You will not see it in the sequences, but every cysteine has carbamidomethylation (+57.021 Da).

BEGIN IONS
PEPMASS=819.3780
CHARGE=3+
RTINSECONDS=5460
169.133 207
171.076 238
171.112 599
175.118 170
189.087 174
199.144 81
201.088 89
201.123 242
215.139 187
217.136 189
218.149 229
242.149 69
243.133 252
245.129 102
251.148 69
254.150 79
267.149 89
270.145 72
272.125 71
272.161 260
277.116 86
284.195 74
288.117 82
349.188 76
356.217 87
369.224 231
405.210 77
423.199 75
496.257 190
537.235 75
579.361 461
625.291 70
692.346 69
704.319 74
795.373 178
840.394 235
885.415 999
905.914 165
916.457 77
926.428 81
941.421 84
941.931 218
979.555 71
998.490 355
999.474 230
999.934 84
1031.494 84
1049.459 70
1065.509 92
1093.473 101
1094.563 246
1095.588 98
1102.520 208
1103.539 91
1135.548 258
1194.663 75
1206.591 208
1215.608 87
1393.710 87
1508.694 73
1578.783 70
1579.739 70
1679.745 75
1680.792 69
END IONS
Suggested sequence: AVTSTDAMTADWAHLPYEFMAK
ID confidence: near certain
Theoretical neutral mass: 2455.1188 Da
Precursor error: -2.7 ppm
Bond coverage: 14 of 21
Observed mass: 2455.112 Da
Order not shown by the fragments: A1-V2, T5-D6, T9-W12, P16-Y17, A21-K22
Assigned peaks:
y2 218.149
y3 349.188
y4 496.257
y5 625.291
y7 885.415
y8 998.490
y9 1135.548
y10 1206.591
y14++ 840.394
y15++ 905.914
y16++ 941.421
y18++ 1049.459
b2 171.112
b3 272.161
y2-NH3 201.123
b3-H2O 254.150
internal TS-H2O 171.076
internal TS 189.087
internal HL 251.148
internal EF 277.116
internal TDA 288.117
internal PYEF 537.235

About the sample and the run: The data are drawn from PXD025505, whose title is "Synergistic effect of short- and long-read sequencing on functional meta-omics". The proteins were cleaved with trypsin. Which instrument? Q Exactive HF.